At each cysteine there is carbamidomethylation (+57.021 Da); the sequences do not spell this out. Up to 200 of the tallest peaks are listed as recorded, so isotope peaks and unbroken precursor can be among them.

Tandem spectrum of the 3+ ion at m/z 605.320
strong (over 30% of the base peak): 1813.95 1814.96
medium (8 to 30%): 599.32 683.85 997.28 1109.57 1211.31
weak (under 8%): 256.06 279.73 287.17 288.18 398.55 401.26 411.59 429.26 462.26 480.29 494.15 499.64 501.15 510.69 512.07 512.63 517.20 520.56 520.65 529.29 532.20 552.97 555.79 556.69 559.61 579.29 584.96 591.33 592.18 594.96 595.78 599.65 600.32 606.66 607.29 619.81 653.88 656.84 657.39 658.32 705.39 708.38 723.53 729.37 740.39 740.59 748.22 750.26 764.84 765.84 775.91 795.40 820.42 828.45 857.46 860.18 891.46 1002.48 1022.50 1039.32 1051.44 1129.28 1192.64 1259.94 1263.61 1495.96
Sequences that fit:
#1 TGKLEKHEWEQLSTK: firm
Mods: none
Elemental formula: C80H128N22O26
Theoretical neutral mass: 1812.9370 Da
Matched intensity: 57%
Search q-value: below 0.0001
Measured neutral mass: 1812.938 Da
Stretches of unproven order: T1-G2, L4-E5, H7-E8, S13-K15
Identified fragments: 287.17 is b3, 462.26 is b8²⁺, 529.29 is b5, 579.29 is y9²⁺, 599.32 is parent-H2O³⁺, 599.65 is parent-NH3³⁺, 619.81 is b10²⁺, 657.39 is b6, 683.85 is b11²⁺, 705.39 is y6, 740.39 is b12²⁺, 828.45 is y13²⁺, 891.46 is y7, 1002.48 is y8-H2O, 1109.57 is b9, 1813.95 is parent, 1814.96 is parent M+1

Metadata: Sample origin: Flavobacterium johnsoniae. Enzyme used for proteolysis: trypsin. The instrument in this experiment was timsTOF Pro.